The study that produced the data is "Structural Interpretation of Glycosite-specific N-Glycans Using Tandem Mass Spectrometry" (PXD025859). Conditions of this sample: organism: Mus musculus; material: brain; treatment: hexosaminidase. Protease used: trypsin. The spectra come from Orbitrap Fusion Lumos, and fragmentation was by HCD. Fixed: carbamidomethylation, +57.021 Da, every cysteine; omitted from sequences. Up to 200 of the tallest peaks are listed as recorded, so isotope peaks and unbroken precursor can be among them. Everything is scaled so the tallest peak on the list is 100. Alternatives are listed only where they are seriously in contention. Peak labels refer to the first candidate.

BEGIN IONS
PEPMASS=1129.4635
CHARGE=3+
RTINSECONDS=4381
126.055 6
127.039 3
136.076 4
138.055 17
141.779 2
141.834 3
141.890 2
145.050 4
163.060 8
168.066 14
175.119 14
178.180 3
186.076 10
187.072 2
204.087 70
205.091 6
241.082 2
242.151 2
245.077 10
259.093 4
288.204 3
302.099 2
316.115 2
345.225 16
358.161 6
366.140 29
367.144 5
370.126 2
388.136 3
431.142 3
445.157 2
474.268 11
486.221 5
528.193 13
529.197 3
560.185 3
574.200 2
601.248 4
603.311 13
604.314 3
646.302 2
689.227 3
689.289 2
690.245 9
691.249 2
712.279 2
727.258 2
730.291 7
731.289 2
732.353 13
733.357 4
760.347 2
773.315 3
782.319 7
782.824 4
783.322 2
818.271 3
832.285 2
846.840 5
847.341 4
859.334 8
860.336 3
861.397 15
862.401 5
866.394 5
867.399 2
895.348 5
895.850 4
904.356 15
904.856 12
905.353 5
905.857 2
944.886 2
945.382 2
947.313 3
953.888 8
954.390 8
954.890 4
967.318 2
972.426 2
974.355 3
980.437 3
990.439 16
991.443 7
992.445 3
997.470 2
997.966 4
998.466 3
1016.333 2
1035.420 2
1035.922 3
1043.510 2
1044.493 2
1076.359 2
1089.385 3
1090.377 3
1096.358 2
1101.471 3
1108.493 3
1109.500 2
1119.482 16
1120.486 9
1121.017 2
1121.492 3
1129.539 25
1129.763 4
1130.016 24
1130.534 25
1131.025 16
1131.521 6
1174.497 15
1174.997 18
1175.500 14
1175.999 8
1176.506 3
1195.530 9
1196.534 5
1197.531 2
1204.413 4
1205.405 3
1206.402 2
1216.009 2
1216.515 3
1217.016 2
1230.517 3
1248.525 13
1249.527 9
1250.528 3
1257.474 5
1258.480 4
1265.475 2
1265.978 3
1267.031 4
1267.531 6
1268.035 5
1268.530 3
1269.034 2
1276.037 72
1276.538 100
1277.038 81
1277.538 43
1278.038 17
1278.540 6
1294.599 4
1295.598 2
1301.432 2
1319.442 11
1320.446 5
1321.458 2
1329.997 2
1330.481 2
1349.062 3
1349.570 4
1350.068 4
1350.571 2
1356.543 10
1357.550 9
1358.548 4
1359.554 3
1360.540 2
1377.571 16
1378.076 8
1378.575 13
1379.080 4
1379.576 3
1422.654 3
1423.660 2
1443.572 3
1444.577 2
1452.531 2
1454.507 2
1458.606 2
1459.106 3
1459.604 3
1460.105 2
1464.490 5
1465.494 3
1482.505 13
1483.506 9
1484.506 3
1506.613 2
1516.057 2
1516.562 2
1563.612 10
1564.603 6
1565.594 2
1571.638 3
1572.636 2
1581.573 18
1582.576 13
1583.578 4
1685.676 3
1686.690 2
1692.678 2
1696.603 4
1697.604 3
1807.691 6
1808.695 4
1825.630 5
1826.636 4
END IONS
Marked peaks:
1276.54,Y1^2 13C
1277.04,Y1^2 13C2
1276.04,Y1^2
204.09,oxonium HexNAc
1277.54,Y1^2 13C3
366.14,oxonium HexHexNAc
1175.00,Y0^2 13C
138.06,oxonium HexNAc fragment
1377.57,Y2^2
1174.50,Y0^2
168.07,oxonium HexNAc-2H2O
1175.50,Y0^2 13C2
1378.58,Y2^2 13C2
528.19,oxonium Hex2HexNAc
1356.54,b11
186.08,oxonium HexNAc-H2O
245.08,b2
1357.55,b11 13C
1378.08,Y2^2 13C
1176.00,Y0^2 13C3
205.09,oxonium HexNAc 13C
1257.47,b10
367.14,oxonium HexHexNAc 13C
1379.08,Y2^2 13C3
1358.55,b11 13C2
1349.57,Y1+Fuc^2 13C
1350.07,Y1+Fuc^2 13C2
1258.48,b10 13C
136.08,Imm-Y
1459.11,Y3^2 13C
1349.06,Y1+Fuc^2
1359.55,b11 13C3
1685.68,b15
1443.57,b12
1459.60,Y3^2 13C2
1571.64,b14
529.20,oxonium Hex2HexNAc 13C
1686.69,b15 13C
727.26,b6
1444.58,b12 13C
1350.57,Y1+Fuc^2 13C3
1016.33,b8
1460.11,Y3^2 13C3
1458.61,Y3^2
1572.64,b14 13C
187.07,internal EG
242.15,internal LQ
302.10,internal EGD
Leading candidate: DEGDYFCELQVSGANPMSSN(HexNAc2Hex3Fuc1)K [0.90]
Mods: an N-glycan of composition HexNAc2Hex3Fuc1 on N20
Error: +6.0 ppm
Intensity explained: 45%
Protein: Thy-1 membrane glycoprotein (Thy1, P01831)